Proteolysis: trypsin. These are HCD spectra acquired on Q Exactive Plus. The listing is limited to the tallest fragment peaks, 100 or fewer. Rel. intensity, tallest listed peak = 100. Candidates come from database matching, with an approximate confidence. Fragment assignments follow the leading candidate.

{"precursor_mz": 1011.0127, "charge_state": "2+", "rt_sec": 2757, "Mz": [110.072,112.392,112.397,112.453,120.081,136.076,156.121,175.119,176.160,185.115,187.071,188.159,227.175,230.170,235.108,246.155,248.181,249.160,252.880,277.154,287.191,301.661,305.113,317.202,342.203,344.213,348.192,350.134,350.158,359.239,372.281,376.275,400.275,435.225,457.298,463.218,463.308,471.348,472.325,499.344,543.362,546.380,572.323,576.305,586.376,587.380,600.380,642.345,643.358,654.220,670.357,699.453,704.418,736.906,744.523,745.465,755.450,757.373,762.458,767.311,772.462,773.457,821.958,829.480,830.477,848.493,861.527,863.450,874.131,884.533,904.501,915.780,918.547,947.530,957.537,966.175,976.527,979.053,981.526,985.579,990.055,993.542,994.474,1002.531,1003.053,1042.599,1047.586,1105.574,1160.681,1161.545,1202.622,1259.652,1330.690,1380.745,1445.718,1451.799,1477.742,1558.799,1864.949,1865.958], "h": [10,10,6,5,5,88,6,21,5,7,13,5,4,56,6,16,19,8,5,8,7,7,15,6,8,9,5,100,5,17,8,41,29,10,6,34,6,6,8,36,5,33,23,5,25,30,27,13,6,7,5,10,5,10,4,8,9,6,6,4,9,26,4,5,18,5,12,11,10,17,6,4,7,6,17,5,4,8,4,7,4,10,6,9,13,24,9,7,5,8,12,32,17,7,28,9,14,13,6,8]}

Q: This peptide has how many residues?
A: 20 residues.

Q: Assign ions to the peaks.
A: 175.12 is y1 +R, 246.16 is y2 +A, 359.24 is y3 +L, 472.33 is y4 +L, 543.36 is y5 +A, 600.38 is y6 +G, 699.45 is y7 +V, 884.53 is y9 +GQ, 985.58 is y10 +T, 1042.60 is y11 +G, 1202.62 is y12 +C[Carbamidomethyl], 1259.65 is y13 +G, 1330.69 is y14 +A, 1445.72 is y15 +D, 1558.80 is y16 +L, 187.07 is b2 +DA, 350.13 is b3 +Y, 463.22 is b4 +I, 576.31 is b5 +L, 435.23 is a4, 342.20 is internal ILD, 348.19 is internal AYI, 136.08 is immonium Y

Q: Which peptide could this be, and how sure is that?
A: DAYILDAGC[Carbamidomethyl]GTGQVGALLAR 0.99

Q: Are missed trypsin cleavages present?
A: Missed sites: 0.